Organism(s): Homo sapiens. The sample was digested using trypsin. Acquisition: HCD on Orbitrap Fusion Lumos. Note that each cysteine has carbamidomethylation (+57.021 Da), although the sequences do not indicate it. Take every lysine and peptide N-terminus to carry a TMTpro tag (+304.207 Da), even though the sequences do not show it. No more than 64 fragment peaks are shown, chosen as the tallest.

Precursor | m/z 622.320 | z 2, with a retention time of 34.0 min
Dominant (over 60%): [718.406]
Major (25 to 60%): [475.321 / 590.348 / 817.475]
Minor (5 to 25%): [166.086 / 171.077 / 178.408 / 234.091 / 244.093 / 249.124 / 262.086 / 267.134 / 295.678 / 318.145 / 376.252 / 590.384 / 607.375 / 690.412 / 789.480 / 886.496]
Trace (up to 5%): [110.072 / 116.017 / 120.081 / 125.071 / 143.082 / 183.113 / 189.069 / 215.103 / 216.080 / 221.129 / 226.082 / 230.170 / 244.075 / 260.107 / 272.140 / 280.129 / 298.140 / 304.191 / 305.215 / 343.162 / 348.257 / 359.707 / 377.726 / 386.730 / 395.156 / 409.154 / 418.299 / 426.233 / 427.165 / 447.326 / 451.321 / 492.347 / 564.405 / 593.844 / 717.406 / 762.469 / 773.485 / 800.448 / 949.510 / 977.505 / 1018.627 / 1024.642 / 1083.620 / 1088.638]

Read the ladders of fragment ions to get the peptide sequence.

A neutral mass of 1242.625 Da follows from the precursor at m/z 622.320 with charge 2+.

Here is the y series, read from the C-terminus and starting from water plus a proton (19.018):
y1 166.086: +147.068 = F
y2 267.134: +101.048 = T
y3 427.165: +160.031 = C(+57.02)
Subtracting the last y ion from MH+: 816.47 = a gap that this step does not resolve

With a proton (1.007) as the starting point, the b ladder from the N-terminus reads:
b1 376.252: +375.245 = A with the terminal +304.21
b2 475.321: +99.069 = V
b3 590.348: +115.027 = D
b4 718.406: +128.058 = Q
b5 817.475: +99.069 = V
b6 977.505: +160.030 = C(+57.02)
Gap from the last b ion to MH+ - H2O: 248.12 = a gap that fits F + T (order open)

Peptide matched to the spectrum: AVDQVCTF, computed mass 1242.624 Da.

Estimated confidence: 0.99
Fragment ions:
120.08: imm(F)
166.09: y1
215.10: VD internal
234.09: CT-CO internal
244.08: CT-H2O internal
244.09: DQ internal
249.12: y2-H2O
260.11: VC internal
262.09: CT internal
267.13: y2
305.22: tag ion
343.16: VDQ internal
348.26: a1
376.25: b1
409.15: y3-H2O
427.17: y3
447.33: a2
475.32: b2
590.35: b3
690.41: a4
718.41: b4
789.48: a5
800.45: b5-NH3
817.48: b5
949.51: a6
977.51: b6